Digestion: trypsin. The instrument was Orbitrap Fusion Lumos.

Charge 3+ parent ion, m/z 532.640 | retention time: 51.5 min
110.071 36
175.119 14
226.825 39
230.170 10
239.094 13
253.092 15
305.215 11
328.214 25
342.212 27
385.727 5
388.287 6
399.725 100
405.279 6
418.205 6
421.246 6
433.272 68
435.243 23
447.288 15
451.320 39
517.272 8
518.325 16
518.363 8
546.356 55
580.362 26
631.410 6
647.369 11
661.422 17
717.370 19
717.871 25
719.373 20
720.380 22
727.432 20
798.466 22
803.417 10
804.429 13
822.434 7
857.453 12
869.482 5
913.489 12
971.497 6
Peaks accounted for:
m/z 451.320: y1
m/z 580.362: y2
m/z 727.432: y3
m/z 798.466: y4
m/z 913.489: y5
m/z 433.272: b1
m/z 546.356: b2
m/z 342.212: b3(2+)
m/z 399.725: b4(2+)
m/z 869.482: b5
m/z 435.243: b5(2+)
m/z 517.272: y6-NH3(2+)
m/z 405.279: a1
m/z 518.363: a2
m/z 253.092: int(HD)
m/z 110.071: imm(H)
m/z 305.215: tag ion
Proposed sequence: (+304.21)-QIHDAFEK(+304.21) (almost certain)
Formula: C60[13C]14H116N14[15N]4O20
Calculated monoisotopic mass: 1594.8964 Da
Cleavages seen: 7 of 7